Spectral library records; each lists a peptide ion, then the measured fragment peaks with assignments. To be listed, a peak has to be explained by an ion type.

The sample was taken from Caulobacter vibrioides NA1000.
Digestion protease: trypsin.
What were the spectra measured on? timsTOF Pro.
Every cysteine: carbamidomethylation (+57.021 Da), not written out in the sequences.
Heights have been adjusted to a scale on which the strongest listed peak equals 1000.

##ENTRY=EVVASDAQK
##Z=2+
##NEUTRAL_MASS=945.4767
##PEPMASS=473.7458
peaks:
(619.3067 1000) "y_6"
(718.3712 680) "y_7"
(548.2673 433) "y_5"
(461.2377 214) "y_4"
(701.3430 190) "y_7-NH3"
(602.2783 168) "y_6-NH3"
(274.1033 166) "internal-ASD"
(201.1195 80) "a_2"
(258.1477 71) "y_2-NH3"
(601.2974 70) "y_6-H2O"
(444.2097 68) "y_4-NH3"
ID confidence: secure, 99%

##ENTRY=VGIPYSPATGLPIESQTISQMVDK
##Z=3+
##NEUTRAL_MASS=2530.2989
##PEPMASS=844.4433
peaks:
(1475.7482 1000) "y_13"
(1056.5703 891) "b_11"
(921.4730 656) "y_8"
(707.3363 610) "y_6"
(1136.5808 467) "y_10"
(2244.1184 421) "y_21-H2O"
(1914.9916 373) "y_18"
(2262.1296 331) "y_21"
(348.1553 326) "internal-PYS"
(943.4898 316) "b_10"
(820.4263 301) "y_7"
(1153.6215 271) "b_12"
(1711.8885 244) "b_17"
(620.3058 242) "y_5"
(492.2509 215) "y_4"
(958.0048 201) "y_18++"
(1694.8888 198) "b_17-NH3"
(1266.7142 188) "b_13"
(340.1852 186) "internal-PIE"
(949.4916 174) "y_18-NH3++"
ID confidence: secure, 99%